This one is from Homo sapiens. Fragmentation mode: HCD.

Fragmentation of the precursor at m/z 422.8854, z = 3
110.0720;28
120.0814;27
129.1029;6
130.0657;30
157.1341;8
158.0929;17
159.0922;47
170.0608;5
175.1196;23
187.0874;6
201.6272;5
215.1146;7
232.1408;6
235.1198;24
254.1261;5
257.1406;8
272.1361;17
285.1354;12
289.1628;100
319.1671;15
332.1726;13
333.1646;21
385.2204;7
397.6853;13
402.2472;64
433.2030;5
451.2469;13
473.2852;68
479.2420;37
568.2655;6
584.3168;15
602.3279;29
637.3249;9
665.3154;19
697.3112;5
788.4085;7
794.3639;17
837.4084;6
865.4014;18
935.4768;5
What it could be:
1) PPHFWEALGGR, 99%
Modifications: none
Monoisotopic mass: 1265.6305 Da
Observed mass: 1265.634 Da
Residues whose order the peaks leave open: P1-H3
Assignments: 110.07 imm. H | 120.08 imm. F | 158.09 y1-17 | 159.09 imm. W | 175.12 y1 | 201.63 y4^2 | 215.11 y2-17 | 232.14 y2 | 235.12 internal PH | 257.14 internal HF-28 | 272.14 y3-17 | 285.14 internal HF | 289.16 y3 | 332.17 b3 | 333.16 b5^2 | 385.22 y4-17 | 397.69 b6^2 | 402.25 y4 | 433.20 b7^2 | 451.25 a4 | 473.29 y5 | 479.24 b4 | 568.27 internal PHFW | 584.32 y6-18 | 602.33 y6 | 637.32 a5 | 665.32 b5 | 697.31 internal PHFWE | 788.41 y7 | 794.36 b6 | 837.41 a7 | 865.40 b7 | 935.48 y8